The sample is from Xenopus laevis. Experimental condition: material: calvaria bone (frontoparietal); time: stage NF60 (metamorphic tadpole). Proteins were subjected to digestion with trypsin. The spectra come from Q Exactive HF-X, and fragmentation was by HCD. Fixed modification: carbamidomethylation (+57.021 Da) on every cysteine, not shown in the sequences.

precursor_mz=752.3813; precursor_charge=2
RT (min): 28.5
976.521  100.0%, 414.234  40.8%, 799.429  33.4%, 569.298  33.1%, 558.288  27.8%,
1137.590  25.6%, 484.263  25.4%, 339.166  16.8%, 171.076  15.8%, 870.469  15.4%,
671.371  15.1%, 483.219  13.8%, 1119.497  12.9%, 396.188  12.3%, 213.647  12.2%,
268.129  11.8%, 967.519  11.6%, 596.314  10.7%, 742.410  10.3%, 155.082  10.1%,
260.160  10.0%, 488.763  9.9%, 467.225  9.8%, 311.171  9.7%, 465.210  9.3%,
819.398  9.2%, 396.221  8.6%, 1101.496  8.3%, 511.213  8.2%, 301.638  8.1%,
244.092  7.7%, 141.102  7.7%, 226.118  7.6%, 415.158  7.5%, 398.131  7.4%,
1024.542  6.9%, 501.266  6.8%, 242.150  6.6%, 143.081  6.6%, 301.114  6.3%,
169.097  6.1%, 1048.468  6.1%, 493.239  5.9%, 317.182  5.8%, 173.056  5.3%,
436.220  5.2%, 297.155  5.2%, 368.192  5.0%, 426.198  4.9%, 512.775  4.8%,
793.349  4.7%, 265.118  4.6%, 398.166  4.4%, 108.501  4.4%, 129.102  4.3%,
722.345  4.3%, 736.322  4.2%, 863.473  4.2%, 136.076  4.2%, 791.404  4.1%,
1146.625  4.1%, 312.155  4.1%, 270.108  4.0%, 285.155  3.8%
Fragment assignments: y6 596.314, y9 +GPI 863.473, y10 +P(+15.99) 976.521, y10^2 488.763, y12 +GL 1146.625, b2 +DG 173.056, b3 +A 244.092, b5 +NG 415.158, b5-NH3 398.131, b6-NH3 511.213, internal P(+15.99)GP 268.129, internal NGL 285.155
Best match: DGANGLP(+15.99)GPIGPP(+15.99)GPR - 0.35
Neutral mass: 1502.748 Da